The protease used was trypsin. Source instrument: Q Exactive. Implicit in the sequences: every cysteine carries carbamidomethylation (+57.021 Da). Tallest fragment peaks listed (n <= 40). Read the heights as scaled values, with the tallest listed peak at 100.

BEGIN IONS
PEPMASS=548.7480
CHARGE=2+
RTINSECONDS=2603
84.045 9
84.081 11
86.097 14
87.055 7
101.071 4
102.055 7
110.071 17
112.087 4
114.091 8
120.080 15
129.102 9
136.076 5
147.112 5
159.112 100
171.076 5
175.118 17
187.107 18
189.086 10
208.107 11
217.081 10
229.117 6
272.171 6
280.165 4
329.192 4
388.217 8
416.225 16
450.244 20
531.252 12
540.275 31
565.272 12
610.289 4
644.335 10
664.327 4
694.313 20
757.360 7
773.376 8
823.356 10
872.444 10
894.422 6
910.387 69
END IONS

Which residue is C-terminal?
R = arginine.

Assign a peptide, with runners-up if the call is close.
SVSEEDFQR
Estimated confidence: almost certain, 99%
Other contenders: -

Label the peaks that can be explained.
* 175.118 = y1+
* 450.244 = y3+
* 565.272 = y4+
* 694.313 = y5+
* 823.356 = y6+
* 910.387 = y7+
* 187.107 = b2+
* 159.112 = a2+
* 189.086 = int. SE-CO
* 217.081 = int. SE
* 84.045 = E-H2O immonium
* 101.071 = Q immonium
* 102.055 = E immonium
* 112.087 = R-NH3 immonium
* 120.080 = F immonium
Looks chimeric with: QPVEIDSPGR (2+, m/z 549.28): y3+ 329.192, y4+ 416.225, y5+ 531.252, y6+ 644.335, y7+ 773.376, y8+ 872.444